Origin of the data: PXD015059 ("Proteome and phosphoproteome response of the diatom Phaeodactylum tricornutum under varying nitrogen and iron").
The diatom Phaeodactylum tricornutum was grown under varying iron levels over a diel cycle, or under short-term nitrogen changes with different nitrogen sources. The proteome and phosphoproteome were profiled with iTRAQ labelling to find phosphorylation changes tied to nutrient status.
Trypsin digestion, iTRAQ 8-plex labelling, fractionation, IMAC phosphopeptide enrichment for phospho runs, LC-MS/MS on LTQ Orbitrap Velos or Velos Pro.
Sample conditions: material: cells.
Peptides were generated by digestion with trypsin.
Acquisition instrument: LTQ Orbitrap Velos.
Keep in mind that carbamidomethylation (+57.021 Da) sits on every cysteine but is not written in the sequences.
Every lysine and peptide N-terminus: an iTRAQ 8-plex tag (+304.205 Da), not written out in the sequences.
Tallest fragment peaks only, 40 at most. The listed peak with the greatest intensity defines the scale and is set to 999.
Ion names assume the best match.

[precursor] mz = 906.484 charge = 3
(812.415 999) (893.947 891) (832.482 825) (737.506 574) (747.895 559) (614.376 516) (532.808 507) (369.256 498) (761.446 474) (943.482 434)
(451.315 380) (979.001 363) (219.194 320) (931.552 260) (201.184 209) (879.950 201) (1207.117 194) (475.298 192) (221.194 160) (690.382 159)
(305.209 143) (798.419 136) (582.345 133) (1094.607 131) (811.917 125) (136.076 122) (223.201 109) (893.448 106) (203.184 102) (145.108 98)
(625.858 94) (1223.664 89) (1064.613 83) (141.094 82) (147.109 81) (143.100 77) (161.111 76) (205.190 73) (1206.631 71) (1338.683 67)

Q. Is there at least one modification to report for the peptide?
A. Modified: yes (deamidation on Q7).

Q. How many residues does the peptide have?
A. A total of 15 residues.

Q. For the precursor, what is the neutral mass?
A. Computed: 2716.430 Da. Method: (m/z − 1.00728) × 3.

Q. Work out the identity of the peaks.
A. y1 = 451.315, y2 = 614.376, y3 = 761.446, y4 = 832.482, y5 = 931.552, y6 = 1094.607, y7 = 1223.664, y8 = 1338.683, b1 = 737.506, b1 2+ = 369.256, b3 2+ = 475.298, b4 = 1064.613, b4 2+ = 532.808, b5 2+ = 582.345, b6 2+ = 625.858, b7 2+ = 690.382, b8 2+ = 747.895, b9 2+ = 812.415, b10 2+ = 893.947, b11 2+ = 943.482, b12 2+ = 979.001, y7-NH3 = 1206.631, imm. Y = 136.076, cleaved tag = 305.209

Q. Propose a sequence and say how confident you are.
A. KPDDVSQ(deam)DEYVAFYK 0.99

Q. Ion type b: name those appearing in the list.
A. b1, b3, b4, b5, b6, b7, b8, b9, b10, b11 and b12.